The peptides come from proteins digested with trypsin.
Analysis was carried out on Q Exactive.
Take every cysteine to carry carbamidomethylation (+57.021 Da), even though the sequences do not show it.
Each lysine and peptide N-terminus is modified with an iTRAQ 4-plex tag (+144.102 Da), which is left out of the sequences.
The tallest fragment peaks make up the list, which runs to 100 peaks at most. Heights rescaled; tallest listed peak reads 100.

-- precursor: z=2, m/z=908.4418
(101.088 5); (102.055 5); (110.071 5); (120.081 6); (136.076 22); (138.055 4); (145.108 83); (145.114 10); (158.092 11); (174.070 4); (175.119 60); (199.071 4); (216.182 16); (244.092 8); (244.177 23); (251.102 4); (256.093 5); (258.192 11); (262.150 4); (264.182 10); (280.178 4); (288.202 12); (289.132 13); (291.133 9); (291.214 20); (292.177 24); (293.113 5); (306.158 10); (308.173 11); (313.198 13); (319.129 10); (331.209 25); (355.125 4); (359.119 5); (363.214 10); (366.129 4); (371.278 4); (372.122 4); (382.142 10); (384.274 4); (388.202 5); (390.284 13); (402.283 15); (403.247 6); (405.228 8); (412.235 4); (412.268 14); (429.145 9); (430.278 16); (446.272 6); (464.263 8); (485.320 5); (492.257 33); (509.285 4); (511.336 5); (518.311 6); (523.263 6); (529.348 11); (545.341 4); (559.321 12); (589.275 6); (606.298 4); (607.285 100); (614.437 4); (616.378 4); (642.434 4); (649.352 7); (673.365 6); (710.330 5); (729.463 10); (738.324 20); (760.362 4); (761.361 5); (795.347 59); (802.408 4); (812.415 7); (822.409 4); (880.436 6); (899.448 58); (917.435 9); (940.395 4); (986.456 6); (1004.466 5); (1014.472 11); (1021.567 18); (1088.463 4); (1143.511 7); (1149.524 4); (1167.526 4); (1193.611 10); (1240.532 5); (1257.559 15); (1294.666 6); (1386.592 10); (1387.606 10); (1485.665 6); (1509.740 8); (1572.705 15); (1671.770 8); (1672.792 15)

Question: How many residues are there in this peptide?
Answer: 14 residues long.

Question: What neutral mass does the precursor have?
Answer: M = (m/z − 1.00728) × 2 = 1814.869 Da.

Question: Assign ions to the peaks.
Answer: y1 +R = 175.119, y2 +M = 306.158, y3 +V = 405.228, y4 +L = 518.311, y5 +M = 649.352, y6 +Y = 812.415, y7 +S = 899.448, y8 +D = 1014.472, y9 +E = 1143.511, y10 +N = 1257.559, y11 +E = 1386.592, y12 +V = 1485.665, y13 +S = 1572.705, b1 +V = 244.177, b2 +S = 331.209, b3 +V = 430.278, b4 +E = 559.321, b5 +N = 673.365, b6 +E = 802.408, b7 +D = 917.435, b8 +S = 1004.466, b9 +Y = 1167.526, y1-NH3 = 158.092, y2-NH3 = 289.132, y3-NH3 = 388.202, y10-NH3 = 1240.532, b2-H2O = 313.198, b3-H2O = 412.268, b8-H2O = 986.456, b9-H2O = 1149.524, a1 = 216.182, a3 = 402.283, int NED = 359.119, int DSY = 366.129, int SYM = 382.142, E immonium = 102.055, Y immonium = 136.076, cleaved tag = 145.108, y11 isotope = 1387.606

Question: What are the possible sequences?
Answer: VSVENEDSYMLVMR (confidence 0.99)

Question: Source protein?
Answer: Phosphatidylinositol 5-phosphate 4-kinase type-2 gamma (Pip4k2c, Q91XU3), residues 191 to 204.